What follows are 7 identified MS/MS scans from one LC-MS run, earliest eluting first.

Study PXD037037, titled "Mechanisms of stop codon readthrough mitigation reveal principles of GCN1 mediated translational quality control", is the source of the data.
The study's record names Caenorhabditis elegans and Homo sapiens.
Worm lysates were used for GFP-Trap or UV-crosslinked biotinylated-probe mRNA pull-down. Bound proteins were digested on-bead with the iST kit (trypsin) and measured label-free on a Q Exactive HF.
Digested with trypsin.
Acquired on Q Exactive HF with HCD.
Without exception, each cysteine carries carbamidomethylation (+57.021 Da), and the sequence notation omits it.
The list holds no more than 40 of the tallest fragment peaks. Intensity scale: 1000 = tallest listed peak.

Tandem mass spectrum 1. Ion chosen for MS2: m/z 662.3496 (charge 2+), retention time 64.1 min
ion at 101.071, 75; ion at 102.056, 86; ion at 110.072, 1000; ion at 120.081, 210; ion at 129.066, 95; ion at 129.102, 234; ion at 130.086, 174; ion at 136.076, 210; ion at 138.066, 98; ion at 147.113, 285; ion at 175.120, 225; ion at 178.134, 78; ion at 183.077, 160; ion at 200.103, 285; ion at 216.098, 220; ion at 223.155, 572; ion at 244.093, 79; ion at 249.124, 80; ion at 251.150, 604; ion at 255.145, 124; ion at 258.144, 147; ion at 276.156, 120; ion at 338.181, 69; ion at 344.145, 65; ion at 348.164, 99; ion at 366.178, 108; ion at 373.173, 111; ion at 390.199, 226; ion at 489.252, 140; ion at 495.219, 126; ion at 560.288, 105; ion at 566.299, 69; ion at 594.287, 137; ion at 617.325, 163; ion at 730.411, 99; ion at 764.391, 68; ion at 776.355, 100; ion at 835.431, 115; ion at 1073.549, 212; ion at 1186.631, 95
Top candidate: HLDEVIGAVNEK
Posterior probability: 0.99
Modified residues: none
Measured neutral mass: 1322.685 Da
Stretches of unproven order: none
Labelled peaks:
ion at 101.071, 75 "internal GA-CO"; ion at 102.056, 86 "Imm-E"; ion at 110.072, 1000 "Imm-H"; ion at 120.081, 210 "?"; ion at 129.066, 95 "internal GA"; ion at 129.102, 234 "y1-H2O"; ion at 130.086, 174 "y1-NH3"; ion at 136.076, 210 "?"; ion at 138.066, 98 "?"; ion at 147.113, 285 "y1"; ion at 175.120, 225 "?"; ion at 178.134, 78 "?"; ion at 183.077, 160 "?"; ion at 200.103, 285 "?"; ion at 216.098, 220 "internal NE-CO"; ion at 223.155, 572 "a2"; ion at 244.093, 79 "internal NE"; ion at 249.124, 80 "?"; ion at 251.150, 604 "b2"; ion at 255.145, 124 "?"; ion at 258.144, 147 "y2-H2O"; ion at 276.156, 120 "y2"; ion at 338.181, 69 "a3"; ion at 344.145, 65 "internal DEV"; ion at 348.164, 99 "b3-H2O"; ion at 366.178, 108 "b3"; ion at 373.173, 111 "y3-NH3"; ion at 390.199, 226 "y3"; ion at 489.252, 140 "?"; ion at 495.219, 126 "b4"; ion at 560.288, 105 "?"; ion at 566.299, 69 "?"; ion at 594.287, 137 "b5"; ion at 617.325, 163 "y6"; ion at 730.411, 99 "y7"; ion at 764.391, 68 "b7"; ion at 776.355, 100 "?"; ion at 835.431, 115 "b8"; ion at 1073.549, 212 "y10"; ion at 1186.631, 95 "y11"

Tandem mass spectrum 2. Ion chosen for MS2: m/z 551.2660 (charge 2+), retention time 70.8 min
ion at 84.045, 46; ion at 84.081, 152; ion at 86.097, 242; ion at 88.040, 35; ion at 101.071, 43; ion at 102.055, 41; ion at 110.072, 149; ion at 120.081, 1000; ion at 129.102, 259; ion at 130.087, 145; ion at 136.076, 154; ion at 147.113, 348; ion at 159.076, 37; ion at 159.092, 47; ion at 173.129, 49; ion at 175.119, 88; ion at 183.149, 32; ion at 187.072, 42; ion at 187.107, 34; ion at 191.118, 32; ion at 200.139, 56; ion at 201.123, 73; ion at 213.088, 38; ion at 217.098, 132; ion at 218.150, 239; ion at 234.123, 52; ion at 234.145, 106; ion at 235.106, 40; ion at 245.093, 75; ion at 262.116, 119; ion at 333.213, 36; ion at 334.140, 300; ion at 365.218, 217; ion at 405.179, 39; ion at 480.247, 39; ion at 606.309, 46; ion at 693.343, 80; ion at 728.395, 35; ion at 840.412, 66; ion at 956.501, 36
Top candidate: FNFSDSAVSK
Posterior probability: 0.99
Modified residues: none
Measured neutral mass: 1100.517 Da
Stretches of unproven order: F1-N2, D5-A7
Labelled peaks:
ion at 84.045, 46 "?"; ion at 84.081, 152 "Imm-K-NH3"; ion at 86.097, 242 "?"; ion at 88.040, 35 "Imm-D"; ion at 101.071, 43 "?"; ion at 102.055, 41 "?"; ion at 110.072, 149 "?"; ion at 120.081, 1000 "Imm-F"; ion at 129.102, 259 "y1-H2O"; ion at 130.087, 145 "y1-NH3"; ion at 136.076, 154 "?"; ion at 147.113, 348 "y1"; ion at 159.076, 37 "internal SA"; ion at 159.092, 47 "?"; ion at 173.129, 49 "?"; ion at 175.119, 88 "?"; ion at 183.149, 32 "?"; ion at 187.072, 42 "?"; ion at 187.107, 34 "internal VS"; ion at 191.118, 32 "?"; ion at 200.139, 56 "?"; ion at 201.123, 73 "?"; ion at 213.088, 38 "?"; ion at 217.098, 132 "internal FS-H2O"; ion at 218.150, 239 "?"; ion at 234.123, 52 "a2"; ion at 234.145, 106 "y2"; ion at 235.106, 40 "internal FS"; ion at 245.093, 75 "b2-NH3"; ion at 262.116, 119 "b2"; ion at 333.213, 36 "y3"; ion at 334.140, 300 "?"; ion at 365.218, 217 "?"; ion at 405.179, 39 "?"; ion at 480.247, 39 "?"; ion at 606.309, 46 "y6"; ion at 693.343, 80 "y7"; ion at 728.395, 35 "?"; ion at 840.412, 66 "y8"; ion at 956.501, 36 "?"

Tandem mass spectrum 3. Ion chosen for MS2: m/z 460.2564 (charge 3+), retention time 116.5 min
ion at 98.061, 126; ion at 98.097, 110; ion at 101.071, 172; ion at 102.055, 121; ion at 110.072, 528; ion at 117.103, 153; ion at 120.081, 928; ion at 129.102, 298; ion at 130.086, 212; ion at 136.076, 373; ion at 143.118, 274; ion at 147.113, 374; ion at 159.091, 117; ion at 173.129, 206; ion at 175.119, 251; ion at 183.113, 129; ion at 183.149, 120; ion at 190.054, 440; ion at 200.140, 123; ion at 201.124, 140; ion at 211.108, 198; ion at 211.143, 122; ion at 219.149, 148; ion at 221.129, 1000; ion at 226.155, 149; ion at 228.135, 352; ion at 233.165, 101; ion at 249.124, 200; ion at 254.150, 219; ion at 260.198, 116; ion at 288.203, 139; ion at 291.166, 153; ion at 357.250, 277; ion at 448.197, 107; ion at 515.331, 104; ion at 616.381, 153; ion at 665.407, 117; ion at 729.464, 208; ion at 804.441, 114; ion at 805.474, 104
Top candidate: TFVQVYFHPLK
Posterior probability: 0.99
Modified residues: none
Measured neutral mass: 1377.747 Da
Stretches of unproven order: T1-F2, V3-V5, Y6-H8
Labelled peaks:
ion at 98.061, 126 "?"; ion at 98.097, 110 "?"; ion at 101.071, 172 "Imm-Q"; ion at 102.055, 121 "?"; ion at 110.072, 528 "Imm-H"; ion at 117.103, 153 "?"; ion at 120.081, 928 "Imm-F"; ion at 129.102, 298 "y1-H2O"; ion at 130.086, 212 "y1-NH3"; ion at 136.076, 373 "Imm-Y"; ion at 143.118, 274 "?"; ion at 147.113, 374 "y1"; ion at 159.091, 117 "?"; ion at 173.129, 206 "?"; ion at 175.119, 251 "?"; ion at 183.113, 129 "?"; ion at 183.149, 120 "internal PL-CO"; ion at 190.054, 440 "?"; ion at 200.140, 123 "internal VQ-CO"; ion at 201.124, 140 "?"; ion at 211.108, 198 "?"; ion at 211.143, 122 "internal PL"; ion at 219.149, 148 "?"; ion at 221.129, 1000 "a2"; ion at 226.155, 149 "?"; ion at 228.135, 352 "internal VQ"; ion at 233.165, 101 "?"; ion at 249.124, 200 "b2"; ion at 254.150, 219 "?"; ion at 260.198, 116 "y2"; ion at 288.203, 139 "?"; ion at 291.166, 153 "?"; ion at 357.250, 277 "y3"; ion at 448.197, 107 "internal YFH"; ion at 515.331, 104 "?"; ion at 616.381, 153 "?"; ion at 665.407, 117 "?"; ion at 729.464, 208 "?"; ion at 804.441, 114 "y6"; ion at 805.474, 104 "?"

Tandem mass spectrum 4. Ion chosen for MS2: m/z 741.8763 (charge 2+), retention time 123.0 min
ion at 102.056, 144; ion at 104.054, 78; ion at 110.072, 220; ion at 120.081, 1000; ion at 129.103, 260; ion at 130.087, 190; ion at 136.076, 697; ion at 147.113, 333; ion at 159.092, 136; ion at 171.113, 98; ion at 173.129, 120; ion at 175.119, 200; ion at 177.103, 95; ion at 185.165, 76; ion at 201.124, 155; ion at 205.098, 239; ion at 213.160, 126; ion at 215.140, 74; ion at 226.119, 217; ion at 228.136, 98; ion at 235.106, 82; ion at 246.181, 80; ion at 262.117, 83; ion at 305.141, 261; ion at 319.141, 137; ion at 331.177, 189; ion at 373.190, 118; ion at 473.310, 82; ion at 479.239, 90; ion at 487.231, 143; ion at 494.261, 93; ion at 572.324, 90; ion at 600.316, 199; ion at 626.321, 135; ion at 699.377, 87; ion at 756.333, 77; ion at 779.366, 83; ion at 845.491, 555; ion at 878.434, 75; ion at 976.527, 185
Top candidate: FGNSTMPQFNLVK
Posterior probability: 0.99
Modified residues: none
Measured neutral mass: 1481.738 Da
Stretches of unproven order: F1-G2, S4-T5, P7-F9, N10-L11
Labelled peaks:
ion at 102.056, 144 "?"; ion at 104.054, 78 "Imm-M"; ion at 110.072, 220 "?"; ion at 120.081, 1000 "Imm-F"; ion at 129.103, 260 "y1-H2O"; ion at 130.087, 190 "y1-NH3"; ion at 136.076, 697 "?"; ion at 147.113, 333 "y1"; ion at 159.092, 136 "?"; ion at 171.113, 98 "?"; ion at 173.129, 120 "?"; ion at 175.119, 200 "?"; ion at 177.103, 95 "a2"; ion at 185.165, 76 "internal LV-CO"; ion at 201.124, 155 "?"; ion at 205.098, 239 "b2"; ion at 213.160, 126 "internal LV"; ion at 215.140, 74 "?"; ion at 226.119, 217 "internal PQ"; ion at 228.136, 98 "internal NL"; ion at 235.106, 82 "?"; ion at 246.181, 80 "y2"; ion at 262.117, 83 "internal FN"; ion at 305.141, 261 "?"; ion at 319.141, 137 "b3"; ion at 331.177, 189 "?"; ion at 373.190, 118 "internal PQF"; ion at 473.310, 82 "y4"; ion at 479.239, 90 "?"; ion at 487.231, 143 "internal PQFN"; ion at 494.261, 93 "?"; ion at 572.324, 90 "?"; ion at 600.316, 199 "internal PQFNL"; ion at 626.321, 135 "?"; ion at 699.377, 87 "?"; ion at 756.333, 77 "?"; ion at 779.366, 83 "?"; ion at 845.491, 555 "y7"; ion at 878.434, 75 "?"; ion at 976.527, 185 "y8"

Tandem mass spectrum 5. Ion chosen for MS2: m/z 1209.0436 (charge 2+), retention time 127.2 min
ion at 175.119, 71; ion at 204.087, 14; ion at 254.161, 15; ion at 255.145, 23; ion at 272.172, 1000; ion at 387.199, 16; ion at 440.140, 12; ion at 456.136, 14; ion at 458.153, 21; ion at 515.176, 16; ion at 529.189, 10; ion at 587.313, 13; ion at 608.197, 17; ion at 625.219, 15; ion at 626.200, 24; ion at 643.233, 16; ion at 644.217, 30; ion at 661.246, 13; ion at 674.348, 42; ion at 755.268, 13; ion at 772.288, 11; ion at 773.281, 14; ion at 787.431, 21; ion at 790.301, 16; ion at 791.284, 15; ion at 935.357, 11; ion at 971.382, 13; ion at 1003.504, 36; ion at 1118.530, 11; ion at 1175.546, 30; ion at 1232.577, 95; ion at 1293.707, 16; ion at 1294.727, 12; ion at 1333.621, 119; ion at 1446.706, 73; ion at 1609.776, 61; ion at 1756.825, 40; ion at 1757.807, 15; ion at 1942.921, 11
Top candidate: STDGNGEFYLTGGDSEISSIDPR
Posterior probability: 0.99
Modified residues: none
Measured neutral mass: 2416.073 Da
Stretches of unproven order: S1-N5, G6-E7, S15-E16, S19-I20
Labelled peaks:
ion at 175.119, 71 "y1"; ion at 204.087, 14 "?"; ion at 254.161, 15 "y2-H2O"; ion at 255.145, 23 "y2-NH3"; ion at 272.172, 1000 "y2"; ion at 387.199, 16 "y3"; ion at 440.140, 12 "?"; ion at 456.136, 14 "?"; ion at 458.153, 21 "b5-NH3"; ion at 515.176, 16 "b6-NH3"; ion at 529.189, 10 "?"; ion at 587.313, 13 "y5"; ion at 608.197, 17 "?"; ion at 625.219, 15 "?"; ion at 626.200, 24 "?"; ion at 643.233, 16 "b7-H2O"; ion at 644.217, 30 "b7-NH3"; ion at 661.246, 13 "b7"; ion at 674.348, 42 "y6"; ion at 755.268, 13 "?"; ion at 772.288, 11 "?"; ion at 773.281, 14 "?"; ion at 787.431, 21 "y7"; ion at 790.301, 16 "b8-H2O"; ion at 791.284, 15 "b8-NH3"; ion at 935.357, 11 "?"; ion at 971.382, 13 "b9"; ion at 1003.504, 36 "y9"; ion at 1118.530, 11 "y10"; ion at 1175.546, 30 "y11"; ion at 1232.577, 95 "y12"; ion at 1293.707, 16 "?"; ion at 1294.727, 12 "?"; ion at 1333.621, 119 "y13"; ion at 1446.706, 73 "y14"; ion at 1609.776, 61 "y15"; ion at 1756.825, 40 "y16"; ion at 1757.807, 15 "?"; ion at 1942.921, 11 "y18"

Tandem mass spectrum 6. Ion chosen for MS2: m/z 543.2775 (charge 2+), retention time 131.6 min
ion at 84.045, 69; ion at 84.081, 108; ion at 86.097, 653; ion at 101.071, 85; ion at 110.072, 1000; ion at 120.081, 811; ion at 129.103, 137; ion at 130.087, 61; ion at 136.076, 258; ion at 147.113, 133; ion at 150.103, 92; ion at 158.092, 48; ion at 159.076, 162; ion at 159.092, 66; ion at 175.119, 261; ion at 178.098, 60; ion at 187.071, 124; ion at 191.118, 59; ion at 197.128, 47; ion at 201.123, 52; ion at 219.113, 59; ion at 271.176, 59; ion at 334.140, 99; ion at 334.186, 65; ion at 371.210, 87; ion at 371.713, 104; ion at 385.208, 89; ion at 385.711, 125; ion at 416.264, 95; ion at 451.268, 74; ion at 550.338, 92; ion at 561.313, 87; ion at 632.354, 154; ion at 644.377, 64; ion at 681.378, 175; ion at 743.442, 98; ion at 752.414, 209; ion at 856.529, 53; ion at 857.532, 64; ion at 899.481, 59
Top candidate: DAFAMVYLR
Posterior probability: 0.99
Modified residues: none
Measured neutral mass: 1084.540 Da
Stretches of unproven order: D1-A2, Y7-L8
Labelled peaks:
ion at 84.045, 69 "?"; ion at 84.081, 108 "?"; ion at 86.097, 653 "Imm-L/I"; ion at 101.071, 85 "?"; ion at 110.072, 1000 "?"; ion at 120.081, 811 "Imm-F"; ion at 129.103, 137 "?"; ion at 130.087, 61 "?"; ion at 136.076, 258 "Imm-Y"; ion at 147.113, 133 "?"; ion at 150.103, 92 "?"; ion at 158.092, 48 "y1-NH3"; ion at 159.076, 162 "a2"; ion at 159.092, 66 "?"; ion at 175.119, 261 "y1"; ion at 178.098, 60 "?"; ion at 187.071, 124 "b2"; ion at 191.118, 59 "internal AF-CO"; ion at 197.128, 47 "?"; ion at 201.123, 52 "?"; ion at 219.113, 59 "internal AF"; ion at 271.176, 59 "y2-NH3"; ion at 334.140, 99 "b3"; ion at 334.186, 65 "?"; ion at 371.210, 87 "?"; ion at 371.713, 104 "?"; ion at 385.208, 89 "?"; ion at 385.711, 125 "?"; ion at 416.264, 95 "?"; ion at 451.268, 74 "y3"; ion at 550.338, 92 "y4"; ion at 561.313, 87 "?"; ion at 632.354, 154 "?"; ion at 644.377, 64 "?"; ion at 681.378, 175 "y5"; ion at 743.442, 98 "?"; ion at 752.414, 209 "y6"; ion at 856.529, 53 "?"; ion at 857.532, 64 "?"; ion at 899.481, 59 "y7"

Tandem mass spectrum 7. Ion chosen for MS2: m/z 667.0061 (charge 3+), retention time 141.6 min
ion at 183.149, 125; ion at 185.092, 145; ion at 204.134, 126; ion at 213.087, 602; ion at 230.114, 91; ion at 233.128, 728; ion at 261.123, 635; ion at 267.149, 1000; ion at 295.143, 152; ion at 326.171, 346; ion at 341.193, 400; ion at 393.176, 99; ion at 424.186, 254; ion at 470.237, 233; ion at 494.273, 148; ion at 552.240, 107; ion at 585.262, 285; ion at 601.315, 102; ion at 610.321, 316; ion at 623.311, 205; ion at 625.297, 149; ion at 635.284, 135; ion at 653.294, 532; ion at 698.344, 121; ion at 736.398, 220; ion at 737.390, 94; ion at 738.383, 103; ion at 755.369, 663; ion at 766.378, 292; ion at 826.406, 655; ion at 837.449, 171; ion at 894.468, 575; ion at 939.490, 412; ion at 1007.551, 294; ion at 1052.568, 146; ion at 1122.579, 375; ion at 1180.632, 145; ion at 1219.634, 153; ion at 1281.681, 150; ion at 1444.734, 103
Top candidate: FFPYYTGAILAGIDEHGK
Posterior probability: 0.99
Modified residues: none
Measured neutral mass: 1997.996 Da
Stretches of unproven order: P3-Y4, G7-A8, G17-K18
Labelled peaks:
ion at 183.149, 125 "?"; ion at 185.092, 145 "?"; ion at 204.134, 126 "y2"; ion at 213.087, 602 "?"; ion at 230.114, 91 "internal TGA"; ion at 233.128, 728 "?"; ion at 261.123, 635 "?"; ion at 267.149, 1000 "a2"; ion at 295.143, 152 "b2"; ion at 326.171, 346 "?"; ion at 341.193, 400 "y3"; ion at 393.176, 99 "internal YTGA"; ion at 424.186, 254 "internal PYY"; ion at 470.237, 233 "y4"; ion at 494.273, 148 "?"; ion at 552.240, 107 "?"; ion at 585.262, 285 "y5"; ion at 601.315, 102 "?"; ion at 610.321, 316 "?"; ion at 623.311, 205 "?"; ion at 625.297, 149 "?"; ion at 635.284, 135 "?"; ion at 653.294, 532 "internal PYYTGA"; ion at 698.344, 121 "y6"; ion at 736.398, 220 "?"; ion at 737.390, 94 "?"; ion at 738.383, 103 "?"; ion at 755.369, 663 "y7"; ion at 766.378, 292 "?"; ion at 826.406, 655 "y8"; ion at 837.449, 171 "?"; ion at 894.468, 575 "?"; ion at 939.490, 412 "y9"; ion at 1007.551, 294 "?"; ion at 1052.568, 146 "y10"; ion at 1122.579, 375 "?"; ion at 1180.632, 145 "y12"; ion at 1219.634, 153 "?"; ion at 1281.681, 150 "y13"; ion at 1444.734, 103 "y14"
Another precursor seems to contribute: IPDLGTLEATFR [z=2] - b3 = 326.17; y4 = 494.27; y5 = 623.31; y6 = 736.40; y7 = 837.45; y8 = 894.47; y9 = 1007.55; y10 = 1122.58; y11 = 1219.63